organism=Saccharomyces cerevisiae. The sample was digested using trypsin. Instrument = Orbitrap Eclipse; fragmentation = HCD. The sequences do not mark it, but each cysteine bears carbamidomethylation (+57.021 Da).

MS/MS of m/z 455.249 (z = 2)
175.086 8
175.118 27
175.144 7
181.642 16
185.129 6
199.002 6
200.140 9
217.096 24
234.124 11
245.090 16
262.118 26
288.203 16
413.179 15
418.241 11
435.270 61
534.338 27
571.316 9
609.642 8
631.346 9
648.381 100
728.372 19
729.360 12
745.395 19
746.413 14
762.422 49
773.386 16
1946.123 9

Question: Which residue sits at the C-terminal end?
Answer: R = arginine.

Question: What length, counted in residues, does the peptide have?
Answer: The peptide has 7 residues.

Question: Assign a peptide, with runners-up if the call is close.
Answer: FNNVFLR (prob. 0.99)

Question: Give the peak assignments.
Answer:
m/z 175.118: y1
m/z 234.124: a2
m/z 245.090: b2-NH3
m/z 262.118: b2
m/z 288.203: y2
m/z 418.241: y3-NH3
m/z 435.270: y3
m/z 534.338: y4
m/z 648.381: y5
m/z 745.395: y6-NH3
m/z 762.422: y6